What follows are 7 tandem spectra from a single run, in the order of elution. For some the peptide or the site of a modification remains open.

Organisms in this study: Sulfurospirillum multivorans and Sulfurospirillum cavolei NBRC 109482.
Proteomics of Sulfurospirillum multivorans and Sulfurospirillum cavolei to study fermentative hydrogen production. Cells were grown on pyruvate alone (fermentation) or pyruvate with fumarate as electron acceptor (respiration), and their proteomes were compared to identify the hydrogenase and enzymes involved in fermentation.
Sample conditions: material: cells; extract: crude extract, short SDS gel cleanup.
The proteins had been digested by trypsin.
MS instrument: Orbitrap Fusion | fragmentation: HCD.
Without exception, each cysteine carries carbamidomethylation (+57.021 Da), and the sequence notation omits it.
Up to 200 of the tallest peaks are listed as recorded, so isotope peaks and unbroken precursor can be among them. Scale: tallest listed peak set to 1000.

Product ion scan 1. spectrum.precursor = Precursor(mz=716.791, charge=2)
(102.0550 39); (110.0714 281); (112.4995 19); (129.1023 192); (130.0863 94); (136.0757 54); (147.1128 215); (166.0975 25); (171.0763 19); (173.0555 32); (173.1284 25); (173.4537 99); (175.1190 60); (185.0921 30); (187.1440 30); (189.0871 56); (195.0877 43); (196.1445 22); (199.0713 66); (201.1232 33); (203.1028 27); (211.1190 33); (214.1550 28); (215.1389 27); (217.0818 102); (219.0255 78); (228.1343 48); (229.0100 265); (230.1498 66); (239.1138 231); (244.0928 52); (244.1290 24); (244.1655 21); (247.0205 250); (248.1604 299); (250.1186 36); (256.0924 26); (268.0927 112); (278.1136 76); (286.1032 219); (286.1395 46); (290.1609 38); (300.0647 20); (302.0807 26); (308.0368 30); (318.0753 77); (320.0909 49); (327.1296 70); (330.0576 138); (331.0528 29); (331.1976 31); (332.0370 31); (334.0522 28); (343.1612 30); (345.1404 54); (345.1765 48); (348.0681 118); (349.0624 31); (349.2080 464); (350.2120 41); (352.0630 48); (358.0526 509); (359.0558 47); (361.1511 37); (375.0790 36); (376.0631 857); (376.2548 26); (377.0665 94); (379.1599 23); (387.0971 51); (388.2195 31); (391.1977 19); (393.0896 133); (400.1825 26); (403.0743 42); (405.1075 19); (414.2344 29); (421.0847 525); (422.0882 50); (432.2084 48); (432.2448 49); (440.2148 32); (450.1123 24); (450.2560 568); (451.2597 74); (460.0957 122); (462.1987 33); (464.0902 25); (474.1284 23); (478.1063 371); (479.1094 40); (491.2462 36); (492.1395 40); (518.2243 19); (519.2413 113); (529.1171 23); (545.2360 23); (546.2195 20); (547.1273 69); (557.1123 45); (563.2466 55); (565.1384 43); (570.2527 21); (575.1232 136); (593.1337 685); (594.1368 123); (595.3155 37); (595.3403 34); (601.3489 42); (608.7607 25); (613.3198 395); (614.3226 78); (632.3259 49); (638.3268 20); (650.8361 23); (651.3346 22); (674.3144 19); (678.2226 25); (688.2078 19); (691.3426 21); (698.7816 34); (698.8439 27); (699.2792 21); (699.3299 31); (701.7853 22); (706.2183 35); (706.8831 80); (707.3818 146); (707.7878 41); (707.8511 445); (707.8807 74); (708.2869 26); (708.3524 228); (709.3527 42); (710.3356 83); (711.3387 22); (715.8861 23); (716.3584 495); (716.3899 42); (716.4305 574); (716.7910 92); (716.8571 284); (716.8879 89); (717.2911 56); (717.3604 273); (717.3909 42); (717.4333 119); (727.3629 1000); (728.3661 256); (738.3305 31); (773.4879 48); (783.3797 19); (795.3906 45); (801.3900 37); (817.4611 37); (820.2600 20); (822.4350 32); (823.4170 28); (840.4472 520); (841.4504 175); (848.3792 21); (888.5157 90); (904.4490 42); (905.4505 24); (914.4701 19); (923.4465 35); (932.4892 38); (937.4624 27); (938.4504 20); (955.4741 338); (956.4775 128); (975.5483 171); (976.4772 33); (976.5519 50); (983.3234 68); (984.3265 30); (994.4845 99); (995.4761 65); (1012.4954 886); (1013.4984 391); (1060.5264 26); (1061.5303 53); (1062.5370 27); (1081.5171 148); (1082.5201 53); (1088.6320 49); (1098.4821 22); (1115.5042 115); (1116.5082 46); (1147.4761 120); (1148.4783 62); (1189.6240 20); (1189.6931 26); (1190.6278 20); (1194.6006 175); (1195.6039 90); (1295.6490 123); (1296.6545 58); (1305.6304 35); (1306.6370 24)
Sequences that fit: no reliable match

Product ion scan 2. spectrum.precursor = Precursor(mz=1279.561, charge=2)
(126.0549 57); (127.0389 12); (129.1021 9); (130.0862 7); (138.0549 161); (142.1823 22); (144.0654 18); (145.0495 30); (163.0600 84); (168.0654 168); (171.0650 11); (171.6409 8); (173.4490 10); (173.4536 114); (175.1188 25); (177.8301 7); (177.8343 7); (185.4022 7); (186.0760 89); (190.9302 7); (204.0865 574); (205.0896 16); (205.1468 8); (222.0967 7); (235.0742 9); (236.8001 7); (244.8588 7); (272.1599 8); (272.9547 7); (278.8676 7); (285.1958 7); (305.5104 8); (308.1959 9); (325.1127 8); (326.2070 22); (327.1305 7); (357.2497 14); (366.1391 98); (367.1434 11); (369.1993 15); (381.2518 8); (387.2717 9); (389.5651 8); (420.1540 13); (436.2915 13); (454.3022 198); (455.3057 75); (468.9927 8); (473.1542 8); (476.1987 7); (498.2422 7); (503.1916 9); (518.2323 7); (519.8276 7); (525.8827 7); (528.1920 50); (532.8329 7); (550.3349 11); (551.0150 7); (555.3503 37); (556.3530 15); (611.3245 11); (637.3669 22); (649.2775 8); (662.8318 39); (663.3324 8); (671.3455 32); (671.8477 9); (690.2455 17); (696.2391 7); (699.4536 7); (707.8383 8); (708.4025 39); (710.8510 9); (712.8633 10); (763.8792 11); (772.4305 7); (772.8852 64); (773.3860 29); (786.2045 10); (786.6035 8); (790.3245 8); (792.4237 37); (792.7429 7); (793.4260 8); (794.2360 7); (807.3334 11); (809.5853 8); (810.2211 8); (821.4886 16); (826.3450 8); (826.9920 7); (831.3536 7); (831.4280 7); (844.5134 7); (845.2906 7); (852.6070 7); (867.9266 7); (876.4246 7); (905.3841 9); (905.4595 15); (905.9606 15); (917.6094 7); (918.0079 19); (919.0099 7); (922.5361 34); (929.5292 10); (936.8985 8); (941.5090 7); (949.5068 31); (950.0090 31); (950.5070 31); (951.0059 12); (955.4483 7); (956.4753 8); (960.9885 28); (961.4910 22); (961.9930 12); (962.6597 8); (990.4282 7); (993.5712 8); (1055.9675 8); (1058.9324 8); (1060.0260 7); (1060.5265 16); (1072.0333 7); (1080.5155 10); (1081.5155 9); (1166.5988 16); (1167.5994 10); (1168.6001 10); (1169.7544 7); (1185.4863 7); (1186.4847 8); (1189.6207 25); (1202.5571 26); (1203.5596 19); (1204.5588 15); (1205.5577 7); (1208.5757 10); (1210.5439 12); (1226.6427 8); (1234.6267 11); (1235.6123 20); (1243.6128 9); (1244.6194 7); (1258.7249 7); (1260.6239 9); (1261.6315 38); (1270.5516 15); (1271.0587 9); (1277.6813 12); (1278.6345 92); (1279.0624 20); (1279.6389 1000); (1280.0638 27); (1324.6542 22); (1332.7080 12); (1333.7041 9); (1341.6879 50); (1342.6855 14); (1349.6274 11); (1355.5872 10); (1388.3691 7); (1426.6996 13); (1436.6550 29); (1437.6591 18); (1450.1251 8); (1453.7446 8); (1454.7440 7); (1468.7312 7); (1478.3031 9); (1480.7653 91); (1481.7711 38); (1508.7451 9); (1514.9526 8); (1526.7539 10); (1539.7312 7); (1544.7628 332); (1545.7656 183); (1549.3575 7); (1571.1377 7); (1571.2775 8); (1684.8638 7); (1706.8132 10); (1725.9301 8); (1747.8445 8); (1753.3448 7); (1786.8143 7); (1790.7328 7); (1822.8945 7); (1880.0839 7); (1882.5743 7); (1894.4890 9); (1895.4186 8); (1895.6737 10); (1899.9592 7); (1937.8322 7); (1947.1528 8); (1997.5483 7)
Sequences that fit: unidentified

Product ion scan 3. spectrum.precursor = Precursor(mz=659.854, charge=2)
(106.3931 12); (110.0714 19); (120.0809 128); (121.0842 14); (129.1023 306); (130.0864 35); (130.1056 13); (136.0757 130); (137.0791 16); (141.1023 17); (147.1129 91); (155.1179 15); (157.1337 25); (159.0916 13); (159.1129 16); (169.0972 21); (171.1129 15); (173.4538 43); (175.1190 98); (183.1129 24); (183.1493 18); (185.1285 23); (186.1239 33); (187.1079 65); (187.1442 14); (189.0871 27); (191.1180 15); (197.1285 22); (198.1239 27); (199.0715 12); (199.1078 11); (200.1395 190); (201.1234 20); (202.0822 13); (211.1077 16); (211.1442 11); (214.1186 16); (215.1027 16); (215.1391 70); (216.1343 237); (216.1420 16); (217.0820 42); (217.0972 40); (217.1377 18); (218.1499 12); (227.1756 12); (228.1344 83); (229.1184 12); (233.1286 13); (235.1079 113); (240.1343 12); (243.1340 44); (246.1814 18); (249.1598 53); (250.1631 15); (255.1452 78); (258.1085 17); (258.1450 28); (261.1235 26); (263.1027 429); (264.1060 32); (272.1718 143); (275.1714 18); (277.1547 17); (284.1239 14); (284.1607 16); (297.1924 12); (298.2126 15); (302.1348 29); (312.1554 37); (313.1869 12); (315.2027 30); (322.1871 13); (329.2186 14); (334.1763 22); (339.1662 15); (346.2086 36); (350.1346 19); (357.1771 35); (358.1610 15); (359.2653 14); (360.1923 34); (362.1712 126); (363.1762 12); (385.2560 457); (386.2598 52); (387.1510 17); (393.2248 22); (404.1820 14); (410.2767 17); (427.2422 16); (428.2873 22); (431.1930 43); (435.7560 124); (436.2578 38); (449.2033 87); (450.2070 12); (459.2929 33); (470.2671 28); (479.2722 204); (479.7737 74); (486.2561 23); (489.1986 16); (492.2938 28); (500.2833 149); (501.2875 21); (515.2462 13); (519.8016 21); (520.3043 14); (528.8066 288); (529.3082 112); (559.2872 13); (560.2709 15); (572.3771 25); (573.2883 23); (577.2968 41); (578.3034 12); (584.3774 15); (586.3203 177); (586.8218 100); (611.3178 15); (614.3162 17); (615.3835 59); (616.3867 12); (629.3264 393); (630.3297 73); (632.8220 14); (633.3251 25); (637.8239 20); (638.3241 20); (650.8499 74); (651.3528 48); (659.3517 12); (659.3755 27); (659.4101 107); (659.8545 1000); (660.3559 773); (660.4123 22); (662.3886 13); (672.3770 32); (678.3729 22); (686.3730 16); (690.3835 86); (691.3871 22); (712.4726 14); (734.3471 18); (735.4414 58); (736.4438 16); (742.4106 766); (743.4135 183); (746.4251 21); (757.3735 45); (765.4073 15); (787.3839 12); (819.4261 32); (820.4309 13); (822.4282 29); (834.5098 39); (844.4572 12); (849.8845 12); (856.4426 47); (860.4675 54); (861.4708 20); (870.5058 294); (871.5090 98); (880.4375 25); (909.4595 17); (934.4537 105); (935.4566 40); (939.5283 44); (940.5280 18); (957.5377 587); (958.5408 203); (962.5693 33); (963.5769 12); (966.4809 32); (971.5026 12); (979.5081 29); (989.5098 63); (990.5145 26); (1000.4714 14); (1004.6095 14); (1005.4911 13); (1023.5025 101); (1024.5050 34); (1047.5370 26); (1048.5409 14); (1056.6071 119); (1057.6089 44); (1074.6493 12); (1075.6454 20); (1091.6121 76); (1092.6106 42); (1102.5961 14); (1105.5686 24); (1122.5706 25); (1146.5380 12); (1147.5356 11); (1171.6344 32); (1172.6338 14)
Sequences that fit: no peptide assigned
Part of the spectrum fits: NIEQVYLLAQK (2+, m/z 659.87): 147.1129 = y1, 228.1344 = b2, 275.1714 = y2, 346.2086 = y3, 357.1771 = b3, 459.2929 = y4, 572.3771 = y5, 735.4414 = y6, 834.5098 = y7, 962.5693 = y8, 1091.6121 = y9, 1172.6338 = b10

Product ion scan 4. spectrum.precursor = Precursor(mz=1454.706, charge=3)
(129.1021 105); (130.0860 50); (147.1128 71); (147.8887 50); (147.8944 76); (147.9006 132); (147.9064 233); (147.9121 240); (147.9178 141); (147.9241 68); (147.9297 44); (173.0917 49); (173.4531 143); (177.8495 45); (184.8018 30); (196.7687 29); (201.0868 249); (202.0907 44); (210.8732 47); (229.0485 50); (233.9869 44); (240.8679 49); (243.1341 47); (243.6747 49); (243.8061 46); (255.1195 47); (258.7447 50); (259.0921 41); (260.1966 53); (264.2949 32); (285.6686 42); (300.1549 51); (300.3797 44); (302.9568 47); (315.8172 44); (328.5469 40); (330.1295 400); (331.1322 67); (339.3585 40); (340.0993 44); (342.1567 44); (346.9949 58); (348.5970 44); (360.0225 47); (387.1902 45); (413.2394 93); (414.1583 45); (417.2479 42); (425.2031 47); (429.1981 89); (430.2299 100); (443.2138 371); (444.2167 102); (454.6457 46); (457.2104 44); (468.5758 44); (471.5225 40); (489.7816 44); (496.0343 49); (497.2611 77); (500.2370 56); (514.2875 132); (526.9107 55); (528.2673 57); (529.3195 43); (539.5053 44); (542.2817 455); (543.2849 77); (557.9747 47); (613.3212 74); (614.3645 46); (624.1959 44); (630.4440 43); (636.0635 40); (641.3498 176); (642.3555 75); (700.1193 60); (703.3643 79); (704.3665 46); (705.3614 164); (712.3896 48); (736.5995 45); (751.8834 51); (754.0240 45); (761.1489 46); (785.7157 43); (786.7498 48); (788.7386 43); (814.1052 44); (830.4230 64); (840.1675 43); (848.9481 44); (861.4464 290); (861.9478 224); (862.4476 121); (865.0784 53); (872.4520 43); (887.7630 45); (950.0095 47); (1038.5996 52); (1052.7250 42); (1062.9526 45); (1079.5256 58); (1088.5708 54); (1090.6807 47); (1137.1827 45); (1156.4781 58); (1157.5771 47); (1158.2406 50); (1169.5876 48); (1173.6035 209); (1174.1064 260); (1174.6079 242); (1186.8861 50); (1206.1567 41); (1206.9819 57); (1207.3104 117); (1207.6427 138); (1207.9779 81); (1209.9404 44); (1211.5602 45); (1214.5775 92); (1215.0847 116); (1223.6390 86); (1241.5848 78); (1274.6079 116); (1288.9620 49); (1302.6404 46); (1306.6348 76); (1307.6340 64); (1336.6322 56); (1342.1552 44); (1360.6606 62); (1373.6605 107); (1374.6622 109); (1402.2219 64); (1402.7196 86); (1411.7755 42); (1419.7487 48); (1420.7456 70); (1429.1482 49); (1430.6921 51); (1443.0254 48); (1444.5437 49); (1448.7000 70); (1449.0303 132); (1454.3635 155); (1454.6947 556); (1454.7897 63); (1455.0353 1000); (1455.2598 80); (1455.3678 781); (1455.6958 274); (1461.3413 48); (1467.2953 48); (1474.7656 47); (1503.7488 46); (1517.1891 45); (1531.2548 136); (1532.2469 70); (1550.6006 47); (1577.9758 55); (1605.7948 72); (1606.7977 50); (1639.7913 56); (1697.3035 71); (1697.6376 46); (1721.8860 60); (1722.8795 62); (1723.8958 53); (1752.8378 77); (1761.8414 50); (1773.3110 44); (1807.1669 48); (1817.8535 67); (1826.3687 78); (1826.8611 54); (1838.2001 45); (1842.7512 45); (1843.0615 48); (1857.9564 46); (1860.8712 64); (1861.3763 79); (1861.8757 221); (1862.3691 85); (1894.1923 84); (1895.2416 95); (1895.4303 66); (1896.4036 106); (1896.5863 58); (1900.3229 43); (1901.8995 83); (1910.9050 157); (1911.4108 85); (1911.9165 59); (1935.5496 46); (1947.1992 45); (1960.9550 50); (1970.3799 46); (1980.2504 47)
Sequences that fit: no reliable match

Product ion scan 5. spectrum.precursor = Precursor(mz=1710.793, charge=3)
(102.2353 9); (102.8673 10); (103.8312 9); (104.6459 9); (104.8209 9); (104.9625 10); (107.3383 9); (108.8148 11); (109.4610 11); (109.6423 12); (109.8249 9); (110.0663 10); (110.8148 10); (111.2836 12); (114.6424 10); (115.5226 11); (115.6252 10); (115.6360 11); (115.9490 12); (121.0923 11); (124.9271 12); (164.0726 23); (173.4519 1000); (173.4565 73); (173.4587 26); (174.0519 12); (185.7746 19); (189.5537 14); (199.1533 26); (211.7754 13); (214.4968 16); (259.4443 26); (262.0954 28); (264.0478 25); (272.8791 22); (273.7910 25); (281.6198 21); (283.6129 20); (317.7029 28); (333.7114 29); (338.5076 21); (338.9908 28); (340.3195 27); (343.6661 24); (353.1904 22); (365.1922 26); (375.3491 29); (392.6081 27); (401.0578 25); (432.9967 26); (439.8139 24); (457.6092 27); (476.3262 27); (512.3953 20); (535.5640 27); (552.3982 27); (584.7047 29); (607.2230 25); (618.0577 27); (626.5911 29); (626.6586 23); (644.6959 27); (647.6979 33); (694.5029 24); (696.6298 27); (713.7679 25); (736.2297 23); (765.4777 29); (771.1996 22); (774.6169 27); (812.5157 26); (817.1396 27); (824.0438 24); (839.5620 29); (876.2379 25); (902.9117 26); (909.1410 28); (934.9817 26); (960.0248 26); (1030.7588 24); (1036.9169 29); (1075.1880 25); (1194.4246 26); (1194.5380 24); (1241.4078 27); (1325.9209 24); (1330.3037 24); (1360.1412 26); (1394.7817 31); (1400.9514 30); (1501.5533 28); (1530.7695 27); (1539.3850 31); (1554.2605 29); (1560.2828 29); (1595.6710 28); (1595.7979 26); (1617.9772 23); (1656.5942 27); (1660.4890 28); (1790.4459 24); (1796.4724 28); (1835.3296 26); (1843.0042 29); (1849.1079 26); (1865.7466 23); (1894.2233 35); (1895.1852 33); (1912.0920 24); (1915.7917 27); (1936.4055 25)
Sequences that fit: no reliable match

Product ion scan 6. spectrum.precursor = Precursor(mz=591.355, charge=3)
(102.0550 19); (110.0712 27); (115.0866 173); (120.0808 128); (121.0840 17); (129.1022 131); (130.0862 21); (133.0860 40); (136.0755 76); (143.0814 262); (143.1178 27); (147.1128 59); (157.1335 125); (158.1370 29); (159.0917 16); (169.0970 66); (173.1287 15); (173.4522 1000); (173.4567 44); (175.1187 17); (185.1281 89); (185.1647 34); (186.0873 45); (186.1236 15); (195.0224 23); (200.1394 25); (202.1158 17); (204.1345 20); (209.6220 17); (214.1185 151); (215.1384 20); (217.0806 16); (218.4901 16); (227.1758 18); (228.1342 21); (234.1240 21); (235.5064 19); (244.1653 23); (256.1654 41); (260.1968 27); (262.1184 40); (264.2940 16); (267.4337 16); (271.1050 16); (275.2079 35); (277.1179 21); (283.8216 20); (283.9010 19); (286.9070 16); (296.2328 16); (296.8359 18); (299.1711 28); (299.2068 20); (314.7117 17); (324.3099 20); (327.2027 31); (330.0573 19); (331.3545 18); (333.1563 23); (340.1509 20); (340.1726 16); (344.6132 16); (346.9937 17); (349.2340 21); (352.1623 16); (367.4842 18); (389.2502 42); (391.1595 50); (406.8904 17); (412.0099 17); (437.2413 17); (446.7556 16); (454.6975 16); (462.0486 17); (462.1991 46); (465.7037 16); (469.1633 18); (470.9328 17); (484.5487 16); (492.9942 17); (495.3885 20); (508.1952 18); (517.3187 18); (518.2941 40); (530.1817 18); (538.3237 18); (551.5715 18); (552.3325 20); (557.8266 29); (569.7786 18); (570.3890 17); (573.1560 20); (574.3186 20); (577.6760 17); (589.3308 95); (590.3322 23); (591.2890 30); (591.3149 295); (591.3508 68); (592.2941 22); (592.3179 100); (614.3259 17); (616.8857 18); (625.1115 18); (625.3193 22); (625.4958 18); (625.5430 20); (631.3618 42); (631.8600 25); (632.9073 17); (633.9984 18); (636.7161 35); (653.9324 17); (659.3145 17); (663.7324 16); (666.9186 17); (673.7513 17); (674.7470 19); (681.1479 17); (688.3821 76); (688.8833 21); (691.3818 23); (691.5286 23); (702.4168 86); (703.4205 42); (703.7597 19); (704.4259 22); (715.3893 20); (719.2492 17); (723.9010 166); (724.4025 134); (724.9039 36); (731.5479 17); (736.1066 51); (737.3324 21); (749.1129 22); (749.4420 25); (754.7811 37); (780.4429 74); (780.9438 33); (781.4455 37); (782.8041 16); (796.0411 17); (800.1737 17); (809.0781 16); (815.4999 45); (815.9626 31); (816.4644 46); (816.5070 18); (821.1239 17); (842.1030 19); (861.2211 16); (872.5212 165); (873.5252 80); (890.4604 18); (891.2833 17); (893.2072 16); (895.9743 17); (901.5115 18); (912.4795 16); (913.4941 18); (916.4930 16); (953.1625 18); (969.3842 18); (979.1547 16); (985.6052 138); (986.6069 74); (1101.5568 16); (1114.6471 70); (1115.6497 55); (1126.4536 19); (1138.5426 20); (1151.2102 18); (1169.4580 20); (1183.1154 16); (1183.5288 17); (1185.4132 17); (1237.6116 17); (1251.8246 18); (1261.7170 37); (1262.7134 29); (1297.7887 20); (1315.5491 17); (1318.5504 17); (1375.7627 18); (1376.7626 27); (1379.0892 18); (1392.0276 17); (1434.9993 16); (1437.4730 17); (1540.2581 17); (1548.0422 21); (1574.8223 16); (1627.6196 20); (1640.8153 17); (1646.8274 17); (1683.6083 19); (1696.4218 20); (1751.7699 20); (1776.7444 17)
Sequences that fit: no confident match

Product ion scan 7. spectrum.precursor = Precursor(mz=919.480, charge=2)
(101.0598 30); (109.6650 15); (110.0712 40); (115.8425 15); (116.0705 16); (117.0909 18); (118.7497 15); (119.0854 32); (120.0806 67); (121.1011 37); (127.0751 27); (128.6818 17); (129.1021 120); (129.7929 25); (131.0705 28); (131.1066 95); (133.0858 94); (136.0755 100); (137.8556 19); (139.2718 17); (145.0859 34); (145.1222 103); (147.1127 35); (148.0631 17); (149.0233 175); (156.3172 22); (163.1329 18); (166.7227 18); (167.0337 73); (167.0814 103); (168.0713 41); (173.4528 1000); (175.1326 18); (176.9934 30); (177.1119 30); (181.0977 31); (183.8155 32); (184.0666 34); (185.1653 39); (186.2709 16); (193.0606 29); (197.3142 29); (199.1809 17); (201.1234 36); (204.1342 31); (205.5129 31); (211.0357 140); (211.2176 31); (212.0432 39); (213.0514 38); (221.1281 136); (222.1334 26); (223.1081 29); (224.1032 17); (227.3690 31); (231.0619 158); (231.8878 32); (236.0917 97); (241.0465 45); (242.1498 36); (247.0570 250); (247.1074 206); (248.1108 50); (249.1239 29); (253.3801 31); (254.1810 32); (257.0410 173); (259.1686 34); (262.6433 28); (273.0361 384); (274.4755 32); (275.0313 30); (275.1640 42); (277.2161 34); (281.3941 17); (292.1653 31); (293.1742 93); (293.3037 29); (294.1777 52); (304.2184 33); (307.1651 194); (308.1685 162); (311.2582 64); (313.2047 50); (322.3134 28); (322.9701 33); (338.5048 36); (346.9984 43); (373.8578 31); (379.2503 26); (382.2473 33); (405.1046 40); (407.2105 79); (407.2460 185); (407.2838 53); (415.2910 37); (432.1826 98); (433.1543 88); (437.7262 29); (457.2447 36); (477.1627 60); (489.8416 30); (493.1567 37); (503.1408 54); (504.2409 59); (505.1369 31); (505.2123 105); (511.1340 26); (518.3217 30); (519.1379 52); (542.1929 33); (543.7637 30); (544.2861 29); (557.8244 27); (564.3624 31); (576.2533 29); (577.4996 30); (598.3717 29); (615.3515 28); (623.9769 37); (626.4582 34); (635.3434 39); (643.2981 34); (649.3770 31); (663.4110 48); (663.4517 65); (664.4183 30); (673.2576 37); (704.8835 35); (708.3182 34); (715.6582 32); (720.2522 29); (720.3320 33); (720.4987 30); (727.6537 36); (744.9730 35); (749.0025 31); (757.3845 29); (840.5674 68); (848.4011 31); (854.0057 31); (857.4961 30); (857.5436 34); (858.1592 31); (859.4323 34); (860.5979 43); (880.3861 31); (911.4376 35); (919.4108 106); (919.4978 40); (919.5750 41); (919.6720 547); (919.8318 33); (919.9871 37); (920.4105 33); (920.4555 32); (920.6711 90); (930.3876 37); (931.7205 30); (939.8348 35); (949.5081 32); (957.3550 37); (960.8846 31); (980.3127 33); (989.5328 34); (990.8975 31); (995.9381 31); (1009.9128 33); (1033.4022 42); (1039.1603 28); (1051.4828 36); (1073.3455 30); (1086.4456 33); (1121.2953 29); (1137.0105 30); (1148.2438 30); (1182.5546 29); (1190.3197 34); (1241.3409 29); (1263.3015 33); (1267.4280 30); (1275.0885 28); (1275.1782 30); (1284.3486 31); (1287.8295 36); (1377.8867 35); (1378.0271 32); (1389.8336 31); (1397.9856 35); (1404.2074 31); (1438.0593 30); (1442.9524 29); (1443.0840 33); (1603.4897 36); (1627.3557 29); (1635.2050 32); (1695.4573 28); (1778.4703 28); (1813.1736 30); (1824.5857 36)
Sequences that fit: unknown